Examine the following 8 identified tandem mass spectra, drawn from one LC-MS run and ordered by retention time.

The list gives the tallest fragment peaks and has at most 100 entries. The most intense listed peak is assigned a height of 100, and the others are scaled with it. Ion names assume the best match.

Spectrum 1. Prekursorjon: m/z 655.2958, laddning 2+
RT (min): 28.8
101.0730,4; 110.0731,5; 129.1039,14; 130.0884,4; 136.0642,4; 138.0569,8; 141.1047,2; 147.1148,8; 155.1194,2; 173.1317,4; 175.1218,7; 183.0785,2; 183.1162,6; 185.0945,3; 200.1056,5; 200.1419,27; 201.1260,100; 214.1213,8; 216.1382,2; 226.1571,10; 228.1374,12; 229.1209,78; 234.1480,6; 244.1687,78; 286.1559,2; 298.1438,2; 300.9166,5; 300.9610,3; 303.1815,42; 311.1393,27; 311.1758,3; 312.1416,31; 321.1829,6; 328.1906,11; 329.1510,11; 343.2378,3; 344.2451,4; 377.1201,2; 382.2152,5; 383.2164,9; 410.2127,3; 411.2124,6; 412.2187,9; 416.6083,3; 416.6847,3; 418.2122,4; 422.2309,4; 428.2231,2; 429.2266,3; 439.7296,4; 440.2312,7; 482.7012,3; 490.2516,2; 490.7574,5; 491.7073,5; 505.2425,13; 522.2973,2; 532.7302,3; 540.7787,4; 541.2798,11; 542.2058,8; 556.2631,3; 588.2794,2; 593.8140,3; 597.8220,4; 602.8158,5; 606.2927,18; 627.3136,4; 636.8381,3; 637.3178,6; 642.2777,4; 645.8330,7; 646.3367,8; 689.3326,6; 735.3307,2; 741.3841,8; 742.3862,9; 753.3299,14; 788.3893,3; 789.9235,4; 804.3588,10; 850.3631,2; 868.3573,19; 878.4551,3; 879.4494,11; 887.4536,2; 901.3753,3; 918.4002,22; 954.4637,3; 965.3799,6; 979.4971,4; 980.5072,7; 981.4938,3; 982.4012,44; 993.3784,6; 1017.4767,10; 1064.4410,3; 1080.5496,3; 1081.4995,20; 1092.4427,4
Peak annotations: 175.1218 y1 +R; 303.1815 y2 +Q; 418.2122 y3 +D; 505.2425 y4 +S; 606.2927 y5 +T; 753.3299 y6 +M[Oxidation]; 868.3573 y7 +D; 982.4012 y8 +N; 491.7073 y8(2+); 229.1209 b2 +DI; 328.1906 b3 +V; 286.1559 y2-NH3; 588.2794 y5-H2O; 689.3326 y6-CH4SO; 804.3588 y7-CH4SO; 918.4002 y8-CH4SO; 965.3799 y8-NH3; 482.7012 y8-H2O(2+); 1017.4767 y9-CH4SO; 1064.4410 y9-NH3; 532.7302 y9-NH3(2+); 201.1260 a2; 329.1510 internal-VND; 377.1201 internal-NDM[Oxidation]; 101.0730 Q immonium
Call: DIVNDM[Oxidation]TSDQR, firm
Calculated mass: 1308.5616 Da | Error: +11.8 ppm
Further peaks fit a co-eluting peptide: NLTTHGYVTSSK [z=2] - 147.1148 y1; 228.1374 b2; 234.1480 y2; 321.1829 y3; 422.2309 y4; 741.3841 y7; 979.4971 y9; 1080.5496 y10

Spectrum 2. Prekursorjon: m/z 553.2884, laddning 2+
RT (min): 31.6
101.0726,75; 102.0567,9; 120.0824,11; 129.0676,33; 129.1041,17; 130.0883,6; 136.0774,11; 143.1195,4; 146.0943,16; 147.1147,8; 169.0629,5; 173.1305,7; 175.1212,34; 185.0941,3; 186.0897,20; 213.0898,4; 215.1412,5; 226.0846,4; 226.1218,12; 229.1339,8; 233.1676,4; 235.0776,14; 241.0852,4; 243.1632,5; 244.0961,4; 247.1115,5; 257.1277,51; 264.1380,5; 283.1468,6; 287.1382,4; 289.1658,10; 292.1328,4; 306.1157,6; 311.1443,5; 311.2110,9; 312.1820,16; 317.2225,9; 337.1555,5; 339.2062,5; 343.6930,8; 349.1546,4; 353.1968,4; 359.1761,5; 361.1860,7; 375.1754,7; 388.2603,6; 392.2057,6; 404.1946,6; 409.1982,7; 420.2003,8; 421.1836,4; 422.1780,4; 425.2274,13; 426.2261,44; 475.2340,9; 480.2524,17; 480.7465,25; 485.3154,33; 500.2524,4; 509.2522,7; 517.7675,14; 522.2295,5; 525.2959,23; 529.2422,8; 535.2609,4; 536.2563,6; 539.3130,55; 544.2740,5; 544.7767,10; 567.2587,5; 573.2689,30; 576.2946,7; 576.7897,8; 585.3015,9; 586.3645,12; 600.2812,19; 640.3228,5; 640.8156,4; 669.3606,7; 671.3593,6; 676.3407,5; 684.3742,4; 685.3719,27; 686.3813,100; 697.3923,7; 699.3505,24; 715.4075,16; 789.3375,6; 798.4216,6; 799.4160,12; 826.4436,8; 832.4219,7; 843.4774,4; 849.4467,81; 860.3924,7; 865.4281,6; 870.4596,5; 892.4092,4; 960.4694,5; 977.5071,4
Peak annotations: 175.1212 y1 +R; 312.1820 y2 +H; 426.2261 y3 +N; 539.3130 y4 +I; 686.3813 y5 +F; 343.6930 y5(2+); 849.4467 y6 +Y; 425.2274 y6(2+); 977.5071 y7 +Q; 517.7675 y8(2+) +G; 129.0676 b2 +AG; 257.1277 b3 +Q; 567.2587 b5 +YF; 409.1982 y3-NH3; 669.3606 y5-NH3; 832.4219 y6-NH3; 480.7465 y7-NH3(2+); 509.2522 y8-NH3(2+); 101.0726 a2; 229.1339 a3; 544.7767 precursor-NH3(2+); 186.0897 internal-GQ; 264.1380 internal-QY-CO; 283.1468 internal-YF-CO; 292.1328 internal-QY; 311.1443 internal-YF; 349.1546 internal-GQY; 120.0824 F immonium; 136.0774 Y immonium
Call: AGQYFINHR, firm
Calculated mass: 1104.5465 Da | Error: +14.3 ppm
Further peaks fit a co-eluting peptide: QNKPSKEELDQAQETPAGIK [z=4] - 147.1147 y1; 317.2225 y3; 388.2603 y4; 485.3154 y5; 586.3645 y6; 715.4075 y7

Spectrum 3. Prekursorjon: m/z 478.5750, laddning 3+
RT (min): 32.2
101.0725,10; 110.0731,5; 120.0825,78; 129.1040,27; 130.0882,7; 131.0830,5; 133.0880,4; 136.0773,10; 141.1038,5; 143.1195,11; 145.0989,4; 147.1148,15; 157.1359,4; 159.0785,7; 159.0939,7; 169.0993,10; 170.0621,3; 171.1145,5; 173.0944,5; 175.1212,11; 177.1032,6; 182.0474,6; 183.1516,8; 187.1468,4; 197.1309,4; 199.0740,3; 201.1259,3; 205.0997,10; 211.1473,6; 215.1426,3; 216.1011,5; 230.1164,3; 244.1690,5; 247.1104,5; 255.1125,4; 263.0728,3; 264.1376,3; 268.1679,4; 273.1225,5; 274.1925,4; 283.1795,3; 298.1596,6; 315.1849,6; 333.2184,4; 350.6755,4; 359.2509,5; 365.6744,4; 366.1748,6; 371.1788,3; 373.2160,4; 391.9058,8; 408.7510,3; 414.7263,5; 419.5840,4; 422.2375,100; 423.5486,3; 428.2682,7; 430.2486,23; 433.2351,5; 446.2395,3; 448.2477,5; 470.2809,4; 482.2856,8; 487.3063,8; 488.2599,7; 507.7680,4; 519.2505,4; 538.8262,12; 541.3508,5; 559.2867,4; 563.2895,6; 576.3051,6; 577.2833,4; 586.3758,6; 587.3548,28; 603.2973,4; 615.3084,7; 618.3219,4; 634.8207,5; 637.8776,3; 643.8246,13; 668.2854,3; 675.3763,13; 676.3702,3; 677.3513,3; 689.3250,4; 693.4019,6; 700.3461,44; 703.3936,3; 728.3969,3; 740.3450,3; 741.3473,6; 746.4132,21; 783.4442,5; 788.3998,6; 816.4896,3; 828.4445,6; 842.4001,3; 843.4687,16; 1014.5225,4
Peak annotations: 175.1212 y1 +R; 488.2599 y4 +NQA; 603.2973 y5 +D; 700.3461 y6 +P; 350.6755 y6(2+); 828.4445 y7 +K; 414.7263 y7(2+); 1014.5225 y8 +W; 507.7680 y8(2+); 615.3084 y10(2+) +SQ; 643.8246 y11(2+) +G; 205.0997 b2 +FG; 563.2895 y9-NH3(2+); 634.8207 y11-H2O(2+); 177.1032 a2; 264.1376 a3; 255.1125 internal-GSQ-H2O; 273.1225 internal-GSQ; 101.0725 Q immonium; 120.0825 F immonium; 159.0939 W immonium
Call: FGSQWKPDNQAR, firm
Calculated mass: 1432.6848 Da | Error: +12.8 ppm
Further peaks fit a co-eluting peptide: IPAVQDSVK [z=2] - 147.1148 y1; 211.1473 b2; 333.2184 y3; 448.2477 y4; 576.3051 y5; 675.3763 y6; 746.4132 y7; 843.4687 y8

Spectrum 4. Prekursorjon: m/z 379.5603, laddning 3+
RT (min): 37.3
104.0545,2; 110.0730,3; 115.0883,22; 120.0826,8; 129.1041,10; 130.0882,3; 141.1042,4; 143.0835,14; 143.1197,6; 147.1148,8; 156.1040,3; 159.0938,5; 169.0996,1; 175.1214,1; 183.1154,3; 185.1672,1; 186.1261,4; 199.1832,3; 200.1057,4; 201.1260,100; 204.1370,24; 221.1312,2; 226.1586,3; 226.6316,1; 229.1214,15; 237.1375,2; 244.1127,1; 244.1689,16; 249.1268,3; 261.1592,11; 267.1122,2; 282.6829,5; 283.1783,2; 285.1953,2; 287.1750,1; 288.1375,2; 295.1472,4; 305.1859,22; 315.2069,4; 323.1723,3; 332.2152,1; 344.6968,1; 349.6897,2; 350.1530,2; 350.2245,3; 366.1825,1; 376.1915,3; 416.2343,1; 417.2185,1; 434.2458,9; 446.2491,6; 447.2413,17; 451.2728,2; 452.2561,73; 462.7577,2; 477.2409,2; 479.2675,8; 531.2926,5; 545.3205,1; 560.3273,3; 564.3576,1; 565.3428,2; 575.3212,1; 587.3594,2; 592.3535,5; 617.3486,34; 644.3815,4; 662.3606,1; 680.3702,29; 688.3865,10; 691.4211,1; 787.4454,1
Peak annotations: 147.1148 y1 +K; 244.1689 y2 +P; 315.2069 y3 +A; 446.2491 y4 +M; 545.3205 y5 +V; 787.4454 y7 +EI; 462.7577 y8(2+) +H; 350.2245 b3 +LVH; 479.2675 b4 +E; 592.3535 b5 +I; 691.4211 b6 +V; 129.1041 y1-H2O; 130.0882 y1-NH3; 226.1586 y2-H2O; 332.2152 b3-H2O; 185.1672 a2; 451.2728 a4; 564.3576 a5; 104.0545 M immonium; 110.0730 H immonium
Call: LVHEIVMAPK, good
Calculated mass: 1135.6424 Da | Error: +14.7 ppm | From protein: 2-succinyl-5-enolpyruvyl-6-hydroxy-3-cyclohexene-1-carboxylate synthase (menD, A0A9Q3XTB0) | Position in protein: 159-168
Further peaks fit a co-eluting peptide: AAGLWGGK [z=2] - 143.0835 b2; 200.1057 b3; 204.1370 y2; 261.1592 y3; 447.2413 y4; 560.3273 y5; 617.3486 y6; 688.3865 y7

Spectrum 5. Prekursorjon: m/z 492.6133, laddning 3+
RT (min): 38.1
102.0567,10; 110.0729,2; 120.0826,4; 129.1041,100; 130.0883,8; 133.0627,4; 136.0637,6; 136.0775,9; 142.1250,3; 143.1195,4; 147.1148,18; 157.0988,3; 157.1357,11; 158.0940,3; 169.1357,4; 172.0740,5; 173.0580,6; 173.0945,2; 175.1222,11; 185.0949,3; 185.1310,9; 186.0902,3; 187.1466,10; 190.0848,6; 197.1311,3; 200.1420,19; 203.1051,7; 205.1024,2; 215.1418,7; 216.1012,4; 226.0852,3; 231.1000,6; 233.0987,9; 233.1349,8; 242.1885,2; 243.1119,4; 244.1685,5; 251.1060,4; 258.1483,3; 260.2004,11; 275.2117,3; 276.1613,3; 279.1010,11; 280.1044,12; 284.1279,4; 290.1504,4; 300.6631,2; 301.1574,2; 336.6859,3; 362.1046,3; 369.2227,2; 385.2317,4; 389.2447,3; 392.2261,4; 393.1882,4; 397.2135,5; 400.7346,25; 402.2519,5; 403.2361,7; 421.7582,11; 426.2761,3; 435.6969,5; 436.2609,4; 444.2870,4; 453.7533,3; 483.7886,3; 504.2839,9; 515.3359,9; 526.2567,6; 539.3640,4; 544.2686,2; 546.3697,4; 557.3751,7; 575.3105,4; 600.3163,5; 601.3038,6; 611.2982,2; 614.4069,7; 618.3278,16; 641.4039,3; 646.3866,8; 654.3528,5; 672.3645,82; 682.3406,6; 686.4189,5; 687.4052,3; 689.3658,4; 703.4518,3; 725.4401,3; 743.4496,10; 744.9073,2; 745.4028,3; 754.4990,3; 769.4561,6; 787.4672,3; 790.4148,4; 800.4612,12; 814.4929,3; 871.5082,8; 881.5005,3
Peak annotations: 175.1222 y1 +R; 290.1504 y2 +D; 403.2361 y3 +L; 504.2839 y4 +T; 618.3278 y5 +N; 689.3658 y6 +A; 790.4148 y7 +T; 444.2870 b4; 557.3751 b5 +I; 686.4189 b6 +E; 787.4672 b7 +T; 158.0940 y1-NH3; 600.3163 y5-H2O; 601.3038 y5-NH3; 300.6631 y5-H2O(2+); 301.1574 y5-NH3(2+); 426.2761 b4-H2O; 539.3640 b5-H2O; 769.4561 b7-H2O; 385.2317 b7-H2O(2+); 102.0567 E immonium
Call: KTITIETANTLDR, good
Calculated mass: 1474.7991 Da | Error: +12.8 ppm

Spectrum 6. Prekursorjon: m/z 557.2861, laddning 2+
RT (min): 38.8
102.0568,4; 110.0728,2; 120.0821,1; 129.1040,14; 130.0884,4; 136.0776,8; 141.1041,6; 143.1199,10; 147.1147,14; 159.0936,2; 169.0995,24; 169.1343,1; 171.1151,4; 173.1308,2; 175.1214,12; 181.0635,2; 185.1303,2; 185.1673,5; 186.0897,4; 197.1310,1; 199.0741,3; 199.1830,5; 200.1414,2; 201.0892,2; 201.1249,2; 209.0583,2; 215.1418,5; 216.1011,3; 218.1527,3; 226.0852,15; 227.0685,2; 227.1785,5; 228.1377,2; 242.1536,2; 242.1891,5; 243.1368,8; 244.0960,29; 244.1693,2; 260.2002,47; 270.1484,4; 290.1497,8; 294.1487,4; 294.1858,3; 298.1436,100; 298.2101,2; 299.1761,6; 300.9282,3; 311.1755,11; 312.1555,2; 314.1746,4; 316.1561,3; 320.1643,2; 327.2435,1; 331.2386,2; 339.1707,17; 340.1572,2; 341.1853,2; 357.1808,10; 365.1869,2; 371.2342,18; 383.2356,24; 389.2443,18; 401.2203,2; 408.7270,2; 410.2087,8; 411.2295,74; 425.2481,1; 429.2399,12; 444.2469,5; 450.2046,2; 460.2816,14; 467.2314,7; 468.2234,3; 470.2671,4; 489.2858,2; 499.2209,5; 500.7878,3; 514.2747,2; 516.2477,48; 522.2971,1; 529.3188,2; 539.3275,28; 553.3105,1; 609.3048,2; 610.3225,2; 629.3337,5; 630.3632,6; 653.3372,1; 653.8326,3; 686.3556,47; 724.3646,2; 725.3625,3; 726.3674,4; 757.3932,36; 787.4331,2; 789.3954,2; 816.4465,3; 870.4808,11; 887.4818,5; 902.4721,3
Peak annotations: 175.1214 y1 +R; 290.1497 y2 +D; 516.2477 y4 +PE; 629.3337 y5 +L; 686.3556 y6 +G; 757.3932 y7 +A; 870.4808 y8 +L; 244.0960 b2 +EN; 357.1808 b3 +L; 499.2209 y4-NH3; 226.0852 b2-H2O; 227.0685 b2-NH3; 339.1707 b3-H2O; 340.1572 b3-NH3; 410.2087 b4-H2O; 467.2314 b5-H2O; 102.0568 a1; 216.1011 a2; 242.1536 internal-LAG; 299.1761 internal-NLA
Call: ENLAGLPEDR, firm
Calculated mass: 1112.5462 Da | Error: +10.3 ppm

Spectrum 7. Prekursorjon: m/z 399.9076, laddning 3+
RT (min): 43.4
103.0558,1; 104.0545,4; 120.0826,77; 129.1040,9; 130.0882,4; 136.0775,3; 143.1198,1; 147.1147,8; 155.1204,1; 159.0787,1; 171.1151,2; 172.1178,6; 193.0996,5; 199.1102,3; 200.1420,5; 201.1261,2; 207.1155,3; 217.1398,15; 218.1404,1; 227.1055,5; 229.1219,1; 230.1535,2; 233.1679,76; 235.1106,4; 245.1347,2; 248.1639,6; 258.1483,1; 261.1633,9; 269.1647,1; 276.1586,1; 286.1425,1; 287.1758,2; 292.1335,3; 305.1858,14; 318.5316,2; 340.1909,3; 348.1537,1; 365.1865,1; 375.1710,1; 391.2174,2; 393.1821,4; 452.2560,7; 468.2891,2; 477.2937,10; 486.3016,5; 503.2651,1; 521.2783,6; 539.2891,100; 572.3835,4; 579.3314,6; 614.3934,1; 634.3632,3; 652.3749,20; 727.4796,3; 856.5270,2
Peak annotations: 147.1147 y1 +K; 276.1586 y2 +E; 486.3016 y4 +PI; 614.3934 y5 +K; 727.4796 y6 +L; 856.5270 y7 +E; 477.2937 y8(2+) +P; 318.5316 y8(3+); 245.1347 b2 +ML; 129.1040 y1-H2O; 130.0882 y1-NH3; 258.1483 y2-H2O; 468.2891 y4-H2O; 217.1398 a2; 104.0545 M immonium
Call: MLPELKPIEK, good
Calculated mass: 1196.6839 Da | Error: +14.2 ppm | From protein: DNA ligase (ligA, A0ABM9UZ03) | Position in protein: 1-10

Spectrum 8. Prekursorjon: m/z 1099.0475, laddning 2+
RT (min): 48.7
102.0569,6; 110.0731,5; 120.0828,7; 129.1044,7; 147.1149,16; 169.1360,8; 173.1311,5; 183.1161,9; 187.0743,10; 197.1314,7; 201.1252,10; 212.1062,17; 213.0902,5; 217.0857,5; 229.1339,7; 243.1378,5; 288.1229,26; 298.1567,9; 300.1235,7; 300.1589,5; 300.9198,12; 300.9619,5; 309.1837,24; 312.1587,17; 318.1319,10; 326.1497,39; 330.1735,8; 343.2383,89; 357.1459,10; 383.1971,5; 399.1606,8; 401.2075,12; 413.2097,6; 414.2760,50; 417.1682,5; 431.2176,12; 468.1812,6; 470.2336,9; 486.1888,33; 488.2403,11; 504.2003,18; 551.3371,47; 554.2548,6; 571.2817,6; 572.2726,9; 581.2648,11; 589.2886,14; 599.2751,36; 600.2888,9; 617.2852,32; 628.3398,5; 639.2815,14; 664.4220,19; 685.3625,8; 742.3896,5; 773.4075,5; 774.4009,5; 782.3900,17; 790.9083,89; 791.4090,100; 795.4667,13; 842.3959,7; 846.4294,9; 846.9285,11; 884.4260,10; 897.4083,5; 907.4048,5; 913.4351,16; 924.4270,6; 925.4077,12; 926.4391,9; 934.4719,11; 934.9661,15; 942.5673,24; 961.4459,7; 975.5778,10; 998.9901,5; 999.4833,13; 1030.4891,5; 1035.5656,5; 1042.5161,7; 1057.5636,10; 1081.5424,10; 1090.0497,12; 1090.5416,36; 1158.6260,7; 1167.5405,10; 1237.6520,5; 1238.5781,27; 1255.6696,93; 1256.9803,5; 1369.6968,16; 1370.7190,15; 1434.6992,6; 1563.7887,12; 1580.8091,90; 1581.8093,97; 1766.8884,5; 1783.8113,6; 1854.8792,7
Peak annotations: 147.1149 y1 +K; 343.2383 y3 +PV; 414.2760 y4 +A; 551.3371 y5 +H; 664.4220 y6 +I; 795.4667 y7 +M; 1057.5636 y9 +DF; 1158.6260 y10 +T; 1255.6696 y11 +P; 628.3398 y11(2+); 1369.6968 y12 +N; 685.3625 y12(2+); 742.3896 y13(2+) +N; 1580.8091 y14 +P; 790.9083 y14(2+); 1766.8884 y16 +GE; 934.4719 y17(2+) +T; 998.9901 y18(2+) +E; 1042.5161 y19(2+) +S; 201.1252 b2 +LS; 330.1735 b3 +E; 431.2176 b4 +T; 488.2403 b5 +G; 617.2852 b6 +E; 1783.8113 b16; 1854.8792 b17 +A; 129.1044 y1-H2O; 1237.6520 y11-H2O; 1563.7887 y14-NH3; 782.3900 y14-NH3(2+); 846.4294 y15-H2O(2+); 846.9285 y15-NH3(2+); 183.1161 b2-H2O; 312.1587 b3-H2O; 413.2097 b4-H2O; 470.2336 b5-H2O; 599.2751 b6-H2O; 924.4270 b9-H2O; 925.4077 b9-NH3; 173.1311 a2; 589.2886 a6; 1090.0497 precursor-H2O(2+); 1090.5416 precursor-NH3(2+); 169.1360 internal-PV-CO; 187.0743 internal-GE; 197.1314 internal-PV; 212.1062 internal-PN; 217.0857 internal-SE; 288.1229 internal-ETG; 300.1235 internal-SET-H2O; 318.1319 internal-SET; 326.1497 internal-PNN; 417.1682 internal-ETGE; 639.2815 internal-PNNPTD; 102.0569 E immonium; 110.0731 H immonium; 120.0828 F immonium; 791.4090 y14(2+) 13C; 934.9661 y17(2+) 13C; 1581.8093 y14 13C
Call: LSETGEPNNPTDFMIHAPVK, firm
Calculated mass: 2196.0521 Da | Error: +12.9 ppm

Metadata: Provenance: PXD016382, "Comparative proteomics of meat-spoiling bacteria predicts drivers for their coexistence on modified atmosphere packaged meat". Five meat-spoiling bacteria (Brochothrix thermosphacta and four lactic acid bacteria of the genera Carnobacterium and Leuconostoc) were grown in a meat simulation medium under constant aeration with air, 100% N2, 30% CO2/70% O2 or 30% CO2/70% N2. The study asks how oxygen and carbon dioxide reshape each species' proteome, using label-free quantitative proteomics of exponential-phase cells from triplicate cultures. The digest was prepared with trypsin. Measured on Q Exactive HF-X (HCD).